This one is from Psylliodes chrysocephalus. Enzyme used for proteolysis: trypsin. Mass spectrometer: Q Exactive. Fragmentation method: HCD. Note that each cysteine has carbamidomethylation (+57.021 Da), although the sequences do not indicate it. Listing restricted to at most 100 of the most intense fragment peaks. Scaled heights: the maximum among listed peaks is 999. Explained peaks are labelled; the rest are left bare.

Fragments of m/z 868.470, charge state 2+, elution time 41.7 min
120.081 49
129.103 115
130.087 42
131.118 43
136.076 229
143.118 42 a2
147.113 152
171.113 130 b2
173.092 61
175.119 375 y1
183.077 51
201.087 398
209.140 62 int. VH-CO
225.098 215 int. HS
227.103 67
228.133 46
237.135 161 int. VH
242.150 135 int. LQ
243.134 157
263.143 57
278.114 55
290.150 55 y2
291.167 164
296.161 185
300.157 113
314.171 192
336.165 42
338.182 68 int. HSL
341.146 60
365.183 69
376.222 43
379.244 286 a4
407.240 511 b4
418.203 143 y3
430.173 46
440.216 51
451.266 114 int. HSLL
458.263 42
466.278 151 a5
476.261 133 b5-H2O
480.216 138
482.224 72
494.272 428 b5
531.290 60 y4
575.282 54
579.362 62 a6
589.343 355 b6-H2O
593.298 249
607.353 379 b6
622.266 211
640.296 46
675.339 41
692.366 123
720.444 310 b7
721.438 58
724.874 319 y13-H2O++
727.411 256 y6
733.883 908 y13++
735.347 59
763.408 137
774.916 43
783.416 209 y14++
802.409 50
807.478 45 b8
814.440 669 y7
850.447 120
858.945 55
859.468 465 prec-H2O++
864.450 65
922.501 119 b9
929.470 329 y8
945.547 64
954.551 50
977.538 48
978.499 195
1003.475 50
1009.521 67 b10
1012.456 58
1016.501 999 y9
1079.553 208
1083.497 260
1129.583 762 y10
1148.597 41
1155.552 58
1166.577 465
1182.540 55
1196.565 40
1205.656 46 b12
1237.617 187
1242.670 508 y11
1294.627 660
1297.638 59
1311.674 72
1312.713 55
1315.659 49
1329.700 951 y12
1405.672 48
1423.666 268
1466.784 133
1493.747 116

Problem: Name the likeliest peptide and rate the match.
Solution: VAVHSLLSDSPVLQDR
Conf.: 99%
Looks chimeric with: EALEGASTNTAVLDSMK, charge 2, m/z 868.92; its peaks: 147.113 -> y1 | 201.087 -> b2 | 314.171 -> b3 | 365.183 -> y3 | 480.216 -> y4 | 593.298 -> y5 | 692.366 -> y6 | 864.450 -> y8 | 978.499 -> y9 | 1166.577 -> y11 | 1237.617 -> y12 | 1294.627 -> y13 | 1423.666 -> y14